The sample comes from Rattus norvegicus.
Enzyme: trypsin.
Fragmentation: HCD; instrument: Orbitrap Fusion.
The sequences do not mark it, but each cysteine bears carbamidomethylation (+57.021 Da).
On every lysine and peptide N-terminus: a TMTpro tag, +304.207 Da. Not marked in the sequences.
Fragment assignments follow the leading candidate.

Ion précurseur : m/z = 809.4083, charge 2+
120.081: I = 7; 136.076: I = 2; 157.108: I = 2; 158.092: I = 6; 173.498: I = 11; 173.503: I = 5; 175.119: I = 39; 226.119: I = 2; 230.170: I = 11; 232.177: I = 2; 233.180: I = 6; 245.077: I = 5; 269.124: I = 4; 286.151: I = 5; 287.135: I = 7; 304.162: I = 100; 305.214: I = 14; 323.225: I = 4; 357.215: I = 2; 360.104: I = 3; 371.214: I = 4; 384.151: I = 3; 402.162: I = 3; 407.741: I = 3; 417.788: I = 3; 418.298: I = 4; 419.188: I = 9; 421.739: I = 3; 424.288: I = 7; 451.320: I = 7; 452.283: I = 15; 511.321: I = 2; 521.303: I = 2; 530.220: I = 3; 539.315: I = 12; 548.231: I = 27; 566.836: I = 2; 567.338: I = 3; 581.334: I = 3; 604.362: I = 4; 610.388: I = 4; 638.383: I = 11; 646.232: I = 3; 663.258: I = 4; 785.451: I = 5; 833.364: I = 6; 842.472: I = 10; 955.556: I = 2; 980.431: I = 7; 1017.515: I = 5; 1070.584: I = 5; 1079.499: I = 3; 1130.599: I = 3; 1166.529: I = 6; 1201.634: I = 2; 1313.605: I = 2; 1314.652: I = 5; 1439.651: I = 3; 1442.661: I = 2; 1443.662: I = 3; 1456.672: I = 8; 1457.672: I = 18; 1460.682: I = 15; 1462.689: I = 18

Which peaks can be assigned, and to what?
y1 +R = 175.119, y2 +E = 304.162, y3 +D = 419.188, y4 +E = 548.231, y5 +D = 663.258, y7 +GI = 833.364, y8 +F = 980.431, y9 +V = 1079.499, y10 +S = 1166.529, b1 +F = 452.283, b2 +S = 539.315, b3 +V = 638.383, b4 +F = 785.451, b5 +G = 842.472, b6 +I = 955.556, b7 +D = 1070.584, b9 +ED = 1314.652, y1-H2O = 157.108, y1-NH3 = 158.092, y2-H2O = 286.151, y2-NH3 = 287.135, y3-NH3 = 402.162, y4-H2O = 530.220, y5-NH3 = 646.232, b2-H2O = 521.303, a1 = 424.288, a2 = 511.321, a3 = 610.388, internal-DE = 245.077, internal-DED = 360.104, imm F = 120.081, intact tag = 305.214

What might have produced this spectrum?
{"FSVFGIDEDER": "99%"}

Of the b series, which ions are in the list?
b1, b2, b3, b4, b5, b6, b7 and b9.

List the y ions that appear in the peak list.
y1, y2, y3, y4, y5, y7, y8, y9 and y10.